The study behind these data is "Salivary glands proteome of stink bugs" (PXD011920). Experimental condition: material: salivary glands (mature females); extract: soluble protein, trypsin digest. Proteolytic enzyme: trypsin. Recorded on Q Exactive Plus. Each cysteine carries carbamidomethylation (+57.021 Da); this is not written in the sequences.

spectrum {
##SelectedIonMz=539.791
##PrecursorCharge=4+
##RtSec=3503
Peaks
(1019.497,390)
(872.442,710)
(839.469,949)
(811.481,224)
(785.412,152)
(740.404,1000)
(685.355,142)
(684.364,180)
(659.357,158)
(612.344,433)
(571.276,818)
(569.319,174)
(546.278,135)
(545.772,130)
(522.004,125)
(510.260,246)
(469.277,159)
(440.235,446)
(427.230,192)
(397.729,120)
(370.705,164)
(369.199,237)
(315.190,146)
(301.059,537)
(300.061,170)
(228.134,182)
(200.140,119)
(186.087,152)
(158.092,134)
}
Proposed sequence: LNRLDQVLNAFSTIMAGHR
Reliability: 0.99
PTMs: none
Formula: C93H154N30O27S
Backbone bonds with an ion: 12 of 18
Neutral mass: 2155.135 Da
Identified fragments: b6+ = 740.404; b7+ = 839.469; y5+ = 571.276; y8+ = 872.442; y4+ = 440.235; b5+ = 612.344; y9+ = 1019.497; y9++ = 510.260; y3+ = 369.199; a7+ = 811.481; b2+ = 228.134; y6+ = 684.364; b10++ = 569.319; b6++ = 370.705; y7+ = 785.412; internal NA = 186.087; y10++ isotope = 546.278; y1-NH3+ = 158.092; y10++ = 545.772; a2+ = 200.140